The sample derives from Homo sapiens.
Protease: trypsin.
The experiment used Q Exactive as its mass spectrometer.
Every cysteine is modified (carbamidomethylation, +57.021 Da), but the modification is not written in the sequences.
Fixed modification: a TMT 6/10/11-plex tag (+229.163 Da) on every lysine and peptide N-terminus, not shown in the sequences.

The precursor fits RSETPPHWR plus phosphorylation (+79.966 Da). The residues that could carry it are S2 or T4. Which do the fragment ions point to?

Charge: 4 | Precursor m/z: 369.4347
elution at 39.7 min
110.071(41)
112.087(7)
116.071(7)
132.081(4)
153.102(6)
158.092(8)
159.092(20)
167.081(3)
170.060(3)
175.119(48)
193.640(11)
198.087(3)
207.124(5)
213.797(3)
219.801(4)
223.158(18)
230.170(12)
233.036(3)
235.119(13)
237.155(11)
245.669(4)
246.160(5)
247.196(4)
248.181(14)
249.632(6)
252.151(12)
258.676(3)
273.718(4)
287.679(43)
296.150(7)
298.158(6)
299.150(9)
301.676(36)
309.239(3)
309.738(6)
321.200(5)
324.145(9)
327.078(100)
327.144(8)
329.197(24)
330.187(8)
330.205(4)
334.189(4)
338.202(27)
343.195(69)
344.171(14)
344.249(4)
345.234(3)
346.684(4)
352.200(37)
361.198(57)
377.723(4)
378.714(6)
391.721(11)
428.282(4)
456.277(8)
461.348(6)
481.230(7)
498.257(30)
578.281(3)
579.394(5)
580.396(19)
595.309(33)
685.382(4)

There is a fit between b2^2 at 237.155 and b3^2 at 301.676 and T4, and none between b2^2 at 237.155 and b3^2 at 301.676 and S2. The modification lies on T4, hence RSET(ph)PPHWR.

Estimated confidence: 0.99
Peak annotations:
- y1, 175.119
- y2, 361.198
- y3, 498.257
- y3^2, 249.632
- y4, 595.309
- y4^2, 298.158
- y5^2, 346.684
- b1^2, 193.640
- b2^2, 237.155
- b3^2, 301.676
- y1-17, 158.092
- y2-17, 344.171
- y3-17, 481.230
- y4-17, 578.281
- b2-17, 456.277
- b4-98, 685.382
- b4-98^2, 343.195
- b5-98^2, 391.721
- internal-PH-28, 207.124
- internal-PH, 235.119
- internal-HW-28, 296.150
- internal-HW, 324.145
- H immonium, 110.071
- R-17 immonium, 112.087
- W immonium, 159.092
- intact tag, 230.170